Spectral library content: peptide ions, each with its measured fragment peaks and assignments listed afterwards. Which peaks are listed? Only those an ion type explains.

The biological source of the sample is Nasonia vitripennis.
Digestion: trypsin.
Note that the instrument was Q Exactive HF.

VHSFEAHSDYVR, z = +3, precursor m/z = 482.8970
102.0550 8 imm. E
110.0714 100 imm. H
112.0869 3 imm. R-NH3
120.0810 16 imm. F
136.0754 13 imm. Y
158.0929 5 y1-NH3+
175.1187 37 y1+
207.1125 34 SF-CO internal
209.1031 8 AH internal
209.1393 21 a2+
225.0984 11 HS internal
235.1073 18 SF internal
237.1342 62 b2+
364.1479 10 SFE internal
379.6811 8 y6-H2O++
388.6866 23 y6++
415.1995 7 y7-H2O++
424.2062 14 y7++
437.2502 23 y3+
449.8733 31 y11+++
479.7219 4 y8-H2O++
488.7264 6 y8++
501.2106 3 HSFE internal
552.2766 22 y4+
562.2635 8 y9++
596.7733 12 y10-H2O++
605.7770 40 y10++
639.3090 71 y5+
665.2982 4 y11-H2O++
776.3683 24 y6+
847.4058 17 y7+
976.4471 15 y8+
ID confidence: 99%